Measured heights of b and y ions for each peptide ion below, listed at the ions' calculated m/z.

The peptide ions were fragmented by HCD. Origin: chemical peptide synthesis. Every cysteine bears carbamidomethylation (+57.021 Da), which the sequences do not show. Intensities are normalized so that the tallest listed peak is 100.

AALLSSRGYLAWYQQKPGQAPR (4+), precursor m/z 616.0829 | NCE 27
143.081 ... 20 b2
175.119 ... 1 y1
256.166 ... 30 b3
272.172 ... 2 y2
313.174 ... 2 y6++
337.189 ... 1 y9+++
343.209 ... 2 y3
369.250 ... 5 b4
377.222 ... 2 y7++
391.544 ... 3 y10+++
441.251 ... 4 y8++
453.570 ... 5 y11+++
456.282 ... 1 b5
460.253 ... 4 b9++
471.267 ... 1 y4
477.249 ... 2 y12+++
505.281 ... 10 y9++
514.944 ... 1 y13+++
516.795 ... 3 b10++
528.289 ... 1 y5
552.314 ... 2 b11++
569.298 ... 1 y14+++
586.812 ... 30 y10++
588.306 ... 1 y15+++
625.342 ... 30 y6
640.339 ... 1 y16+++
645.348 ... 1 b17+++
645.354 ... 1 b12++
664.355 ... 2 b18+++
669.350 ... 11 y17+++
679.852 ... 22 y11++
698.361 ... 98 y18+++
715.370 ... 22 y12++
726.885 ... 1 b13++
730.720 ... 3 b20+++
736.055 ... 100 y19+++
753.437 ... 5 y7
756.436 ... 2 b8
771.912 ... 5 y13++
773.750 ... 73 y20+++
797.429 ... 13 y21+++
881.495 ... 3 y8
881.955 ... 1 y15++
919.500 ... 6 b9
1009.554 ... 1 y9
1032.584 ... 4 b10
1103.621 ... 6 b11
1172.617 ... 1 y10
1289.700 ... 1 b12

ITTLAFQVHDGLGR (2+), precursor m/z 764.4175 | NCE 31
175.119 ... 7 y1
215.139 ... 27 b2
232.140 ... 10 y2
316.187 ... 20 b3
345.224 ... 2 y3
377.204 ... 2 y7++
402.246 ... 71 y4
429.271 ... 6 b4
441.233 ... 3 y8++
500.308 ... 7 b5
514.767 ... 23 y9++
517.273 ... 25 y5
550.286 ... 23 y10++
606.828 ... 21 y11++
647.376 ... 3 b6
648.851 ... 4 b12++
654.332 ... 76 y6
657.352 ... 31 y12++
707.875 ... 20 y13++
753.400 ... 58 y7
775.435 ... 2 b7
874.503 ... 1 b8
881.459 ... 53 y8
1028.527 ... 100 y9
1099.564 ... 88 y10
1126.589 ... 4 b10
1183.611 ... 1 b11
1212.648 ... 23 y11
1296.695 ... 3 b12
1313.696 ... 23 y12
1414.744 ... 4 y13

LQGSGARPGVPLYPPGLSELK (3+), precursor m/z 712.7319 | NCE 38
147.113 ... 22 y1
242.150 ... 32 b2
260.197 ... 26 y2
299.171 ... 5 b3
372.219 ... 14 y7++
389.239 ... 5 y3
420.745 ... 36 y8++
462.257 ... 4 b10++
476.271 ... 17 y4
502.277 ... 5 y9++
510.783 ... 7 b11++
567.325 ... 1 b12++
589.356 ... 4 y5
646.377 ... 13 y6
648.857 ... 1 b13++
670.363 ... 5 b7
743.430 ... 52 y7
767.416 ... 1 b8
824.437 ... 4 b9
840.483 ... 100 y8
847.485 ... 1 y16++
875.996 ... 2 y17++
919.512 ... 2 y18++
923.506 ... 23 b10
948.023 ... 11 y19++
1003.546 ... 15 y9
1020.559 ... 3 b11
1116.630 ... 3 y10
1133.643 ... 11 b12
1213.683 ... 4 y11
1296.706 ... 8 b13

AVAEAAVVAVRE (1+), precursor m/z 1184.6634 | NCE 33
171.113 ... 11 b2
242.150 ... 16 b3
304.162 ... 7 y2
371.193 ... 19 b4
403.230 ... 8 y3
442.230 ... 49 b5
474.267 ... 15 y4
513.267 ... 100 b6
573.336 ... 8 y5
612.335 ... 69 b7
672.404 ... 7 y6
711.404 ... 35 b8
743.441 ... 5 y7
782.441 ... 19 b9
814.478 ... 59 y8
1037.610 ... 29 b11

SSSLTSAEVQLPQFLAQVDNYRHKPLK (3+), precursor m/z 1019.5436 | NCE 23
262.103 ... 13 b3
357.250 ... 10 y3
375.187 ... 13 b4
476.235 ... 22 b5
563.267 ... 7 b6
634.304 ... 12 b7
763.347 ... 22 b8
862.415 ... 16 b9
977.536 ... 100 y16++
990.474 ... 12 b10
1034.078 ... 37 y17++
1098.108 ... 53 y18++
1103.558 ... 18 b11
1147.642 ... 48 y19++
1212.163 ... 39 y20++
1247.682 ... 28 y21++
1291.198 ... 47 y22++
1341.722 ... 31 y23++

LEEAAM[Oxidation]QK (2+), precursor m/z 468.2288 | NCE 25
147.113 ... 2 y1
243.134 ... 65 b2
275.171 ... 3 y2
347.165 ... 1 y6++
372.177 ... 8 b3
411.687 ... 2 y7++
422.207 ... 6 y3
443.214 ... 2 b4
493.244 ... 13 y4
514.251 ... 1 b5
564.281 ... 25 y5
661.286 ... 1 b6
693.324 ... 100 y6
822.366 ... 24 y7

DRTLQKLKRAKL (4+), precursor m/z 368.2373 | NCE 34
132.102 ... 12 y1
187.095 ... 1 b3++
244.171 ... 1 y4++
260.197 ... 4 y2
272.135 ... 46 b2
286.208 ... 1 y7+++
308.219 ... 12 y5++
331.234 ... 2 y3
364.761 ... 23 y6++
373.183 ... 100 b3
380.572 ... 1 b9+++
400.271 ... 1 y10+++
404.251 ... 3 b10+++
428.808 ... 29 y7++
446.949 ... 10 b11+++
452.305 ... 2 y11+++
486.267 ... 53 b4
487.335 ... 14 y4
492.837 ... 4 y8++
605.873 ... 1 b10++
614.326 ... 14 b5
615.430 ... 42 y5
728.514 ... 25 y6
742.421 ... 4 b6
856.609 ... 2 y7

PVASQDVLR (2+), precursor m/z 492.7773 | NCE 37
175.119 ... 23 y1
197.128 ... 29 b2
268.166 ... 7 b3
288.203 ... 4 y2
355.198 ... 3 b4
387.271 ... 18 y3
502.298 ... 6 y4
630.357 ... 6 y5
717.389 ... 26 y6
788.426 ... 100 y7
887.495 ... 35 y8

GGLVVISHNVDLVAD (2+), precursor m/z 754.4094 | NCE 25
134.045 ... 11 y1
205.082 ... 38 y2
228.134 ... 10 b3
304.150 ... 16 y3
327.203 ... 13 b4
426.271 ... 8 b5
488.782 ... 6 b10++
539.355 ... 6 b6
546.296 ... 81 b11++
602.838 ... 82 b12++
652.372 ... 20 b13++
687.891 ... 8 b14++
745.373 ... 15 y7
976.557 ... 15 b10
1082.548 ... 7 y10
1091.584 ... 68 b11
1181.616 ... 5 y11
1204.668 ... 100 b12
1303.737 ... 30 b13

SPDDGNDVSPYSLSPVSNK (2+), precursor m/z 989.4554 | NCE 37
147.113 ... 14 y1
185.092 ... 25 b2
261.156 ... 21 y2
300.119 ... 19 b3
348.188 ... 55 y3
415.146 ... 19 b4
447.256 ... 7 y4
472.167 ... 7 b5
544.309 ... 100 y5
586.210 ... 8 b6
631.341 ... 40 y6
701.237 ... 22 b7
744.425 ... 12 y7
800.306 ... 7 b8
831.457 ... 16 y8
887.338 ... 5 b9
994.520 ... 4 y9
1091.573 ... 29 y10
1178.605 ... 19 y11
1277.674 ... 3 y12

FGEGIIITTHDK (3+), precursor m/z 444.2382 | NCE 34
147.113 ... 9 y1
200.103 ... 3 y3++
205.097 ... 22 b2
250.627 ... 2 y4++
262.140 ... 19 y2
301.151 ... 5 y5++
334.140 ... 11 b3
357.693 ... 4 y6++
391.161 ... 24 b4
399.199 ... 49 y3
414.235 ... 3 y7++
499.287 ... 2 y9++
500.246 ... 36 y4
504.245 ... 21 b5
601.294 ... 100 y5
617.329 ... 5 b6
714.378 ... 68 y6
827.462 ... 40 y7
940.546 ... 1 y8
997.568 ... 6 y9

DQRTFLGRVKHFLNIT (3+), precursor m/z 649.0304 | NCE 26
120.066 ... 63 y1
233.150 ... 32 y2
487.762 ... 13 b8++
601.344 ... 36 b10++
669.873 ... 31 b11++
743.407 ... 58 b12++
799.949 ... 100 b13++
851.499 ... 15 y14++
856.971 ... 94 b14++

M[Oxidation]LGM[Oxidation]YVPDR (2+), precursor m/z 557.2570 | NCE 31
175.119 ... 22 y1
261.127 ... 30 b2
290.146 ... 2 y2
318.148 ... 15 b3
387.199 ... 100 y3
398.687 ... 2 y6++
427.197 ... 4 y7++
465.184 ... 9 b4
483.739 ... 4 y8++
486.267 ... 28 y4
628.247 ... 5 b5
649.330 ... 40 y5
727.315 ... 7 b6
796.366 ... 16 y6
853.387 ... 81 y7
966.471 ... 9 y8